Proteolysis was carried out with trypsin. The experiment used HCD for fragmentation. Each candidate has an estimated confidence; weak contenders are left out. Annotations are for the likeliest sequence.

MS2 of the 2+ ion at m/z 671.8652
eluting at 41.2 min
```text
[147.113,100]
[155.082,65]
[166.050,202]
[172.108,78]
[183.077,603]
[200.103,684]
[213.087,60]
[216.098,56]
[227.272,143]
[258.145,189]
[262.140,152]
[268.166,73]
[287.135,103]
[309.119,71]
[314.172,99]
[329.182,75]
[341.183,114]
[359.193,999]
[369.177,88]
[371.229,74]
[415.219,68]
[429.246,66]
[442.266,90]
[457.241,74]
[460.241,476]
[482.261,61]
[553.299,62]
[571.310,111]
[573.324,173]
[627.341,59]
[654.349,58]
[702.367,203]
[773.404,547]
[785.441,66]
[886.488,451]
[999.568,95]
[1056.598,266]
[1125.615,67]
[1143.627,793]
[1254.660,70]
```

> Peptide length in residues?
A total of 13 residues.

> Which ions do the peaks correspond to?
y1: 147.113
a2: 172.108
b2-NH3: 183.077
b2: 200.103
int. PD: 213.087
int. QS: 216.098
int. SGL: 258.145
y2: 262.140
b3: 287.135
int. LAE: 314.172
y3-H2O: 341.183
y3: 359.193
int. SGLL: 371.229
int. AEIT: 415.219
a5: 429.246
b5: 457.241
y4: 460.241
b6-NH3: 553.299
y5: 573.324
y12-H2O^2+: 627.341
y6: 702.367
y7: 773.404
y8: 886.488
y9: 999.568
y10: 1056.598
y11-H2O: 1125.615
y11: 1143.627
y12-NH3: 1254.660

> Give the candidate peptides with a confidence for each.
AQSGLLAEITPDK (high, 99%)